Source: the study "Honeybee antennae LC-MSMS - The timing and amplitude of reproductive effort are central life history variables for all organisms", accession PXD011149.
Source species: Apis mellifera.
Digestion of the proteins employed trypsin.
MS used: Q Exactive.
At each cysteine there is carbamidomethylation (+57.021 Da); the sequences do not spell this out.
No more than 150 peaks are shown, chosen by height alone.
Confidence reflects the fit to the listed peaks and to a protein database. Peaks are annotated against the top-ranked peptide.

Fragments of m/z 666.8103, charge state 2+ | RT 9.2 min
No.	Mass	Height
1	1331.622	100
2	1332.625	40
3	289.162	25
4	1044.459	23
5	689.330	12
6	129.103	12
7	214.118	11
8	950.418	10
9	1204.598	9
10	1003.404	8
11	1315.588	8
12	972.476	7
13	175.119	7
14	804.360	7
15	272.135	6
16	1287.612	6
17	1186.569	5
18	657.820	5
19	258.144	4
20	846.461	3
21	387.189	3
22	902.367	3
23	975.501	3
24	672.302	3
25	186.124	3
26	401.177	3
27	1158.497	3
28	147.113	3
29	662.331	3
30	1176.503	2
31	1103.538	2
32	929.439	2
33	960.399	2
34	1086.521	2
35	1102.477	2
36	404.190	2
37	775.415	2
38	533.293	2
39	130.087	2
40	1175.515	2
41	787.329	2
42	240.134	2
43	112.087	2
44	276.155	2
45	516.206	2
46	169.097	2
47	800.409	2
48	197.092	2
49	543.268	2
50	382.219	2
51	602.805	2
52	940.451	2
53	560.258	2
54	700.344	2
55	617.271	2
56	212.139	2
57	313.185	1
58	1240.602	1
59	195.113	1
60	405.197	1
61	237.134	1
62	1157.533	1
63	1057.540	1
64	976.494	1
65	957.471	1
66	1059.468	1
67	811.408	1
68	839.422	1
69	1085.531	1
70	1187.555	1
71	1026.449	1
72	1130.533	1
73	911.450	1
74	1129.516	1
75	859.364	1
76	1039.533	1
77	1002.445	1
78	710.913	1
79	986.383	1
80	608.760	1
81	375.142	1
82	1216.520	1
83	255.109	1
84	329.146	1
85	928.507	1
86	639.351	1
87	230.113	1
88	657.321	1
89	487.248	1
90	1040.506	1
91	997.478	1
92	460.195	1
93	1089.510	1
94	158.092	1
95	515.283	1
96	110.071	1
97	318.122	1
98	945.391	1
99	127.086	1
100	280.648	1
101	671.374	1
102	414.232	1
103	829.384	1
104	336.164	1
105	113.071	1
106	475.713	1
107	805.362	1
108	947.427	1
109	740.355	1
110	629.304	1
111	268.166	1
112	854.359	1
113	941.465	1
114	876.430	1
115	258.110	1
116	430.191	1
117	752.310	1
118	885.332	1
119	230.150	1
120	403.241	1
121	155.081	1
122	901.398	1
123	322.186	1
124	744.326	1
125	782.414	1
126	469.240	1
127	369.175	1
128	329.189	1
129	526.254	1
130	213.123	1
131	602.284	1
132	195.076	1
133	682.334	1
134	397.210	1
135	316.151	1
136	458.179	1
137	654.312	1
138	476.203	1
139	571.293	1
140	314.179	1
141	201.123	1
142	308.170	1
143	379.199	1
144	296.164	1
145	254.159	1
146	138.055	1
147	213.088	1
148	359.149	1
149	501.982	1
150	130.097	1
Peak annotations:
m/z 112.087: imm(R-NH3)
m/z 158.092: y1-NH3
m/z 175.119: y1
m/z 186.124: a2
m/z 197.092: b2-NH3
m/z 214.118: b2
m/z 272.135: y2-NH3
m/z 289.162: y2
m/z 296.164: b3-NH3
m/z 313.185: b3
m/z 316.151: int(VTD)
m/z 336.164: y5-H2O++
m/z 397.210: b4-NH3
m/z 401.177: int(DER)
m/z 404.190: y3
m/z 414.232: b4
m/z 430.191: int(NVTD)
m/z 460.195: y7++
m/z 516.206: int(DDER)
m/z 543.268: y4-NH3
m/z 560.258: y9++
m/z 608.760: y10-NH3++
m/z 617.271: y10++
m/z 672.302: y5-NH3
m/z 689.330: y5
m/z 787.329: y6-NH3
m/z 804.360: y6
m/z 805.362: y6 isotope
m/z 902.367: y7-NH3
m/z 929.439: b8
m/z 1003.404: y8-NH3
m/z 1026.449: b9-H2O
m/z 1044.459: b9
m/z 1102.477: y9-NH3
m/z 1158.497: b10
m/z 1216.520: y10-NH3
Best hit: VNVTDDERDNR
Match confidence: 99%
PTMs: none
Formula: C51H85N19O23
Theoretical neutral mass: 1331.6066 Da
Mass error: -0.4 ppm
Intensity explained: 32%
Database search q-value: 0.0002
Protein match: Microtubule-associated protein futsch isoform X1 (LOC409051, A0A7M7L2Y3)
Residues: 957-967
Order taken from the database: E7-R8
Looks chimeric with: KTQEALEKEEK (2+), giving y1 147.113, b2 230.150, y2 276.155, y3 405.197, b4 487.248, y4 533.293, y5 662.331, b6 671.374, y6 775.415, y7 846.461, b8 928.507, y8 975.501, y10 1204.598